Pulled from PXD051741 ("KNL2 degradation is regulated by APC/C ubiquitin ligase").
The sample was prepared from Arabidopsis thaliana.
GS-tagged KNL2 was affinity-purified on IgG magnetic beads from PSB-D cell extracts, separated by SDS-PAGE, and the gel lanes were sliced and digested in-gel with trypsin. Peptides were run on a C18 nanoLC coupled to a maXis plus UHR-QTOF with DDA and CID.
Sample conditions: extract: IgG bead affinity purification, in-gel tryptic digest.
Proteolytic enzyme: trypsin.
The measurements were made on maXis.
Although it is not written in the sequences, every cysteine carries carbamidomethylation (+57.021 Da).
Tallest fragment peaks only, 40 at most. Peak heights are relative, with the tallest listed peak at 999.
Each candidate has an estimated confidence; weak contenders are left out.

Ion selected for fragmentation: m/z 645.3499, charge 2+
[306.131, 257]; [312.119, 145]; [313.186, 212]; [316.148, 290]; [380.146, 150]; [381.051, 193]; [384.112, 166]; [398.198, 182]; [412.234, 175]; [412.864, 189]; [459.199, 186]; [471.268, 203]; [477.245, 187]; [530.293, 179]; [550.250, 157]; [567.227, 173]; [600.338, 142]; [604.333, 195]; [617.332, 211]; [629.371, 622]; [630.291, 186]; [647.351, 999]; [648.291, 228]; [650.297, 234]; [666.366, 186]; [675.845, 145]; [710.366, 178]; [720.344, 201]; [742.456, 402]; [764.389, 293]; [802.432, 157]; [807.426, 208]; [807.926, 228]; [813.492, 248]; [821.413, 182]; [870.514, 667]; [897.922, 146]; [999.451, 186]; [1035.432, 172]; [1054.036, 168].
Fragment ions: y5 629.371; y6 +L 742.456; y7 +A 813.492; y8 +G 870.514; b6-H2O 459.199
Plausible peptides:
1) ASGGFGALIINNR (90%)
Precursor error: -2.7 ppm; Explained intensity: 22%; Backbone bonds with an ion: 4 of 12; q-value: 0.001; Observed mass: 1288.685 Da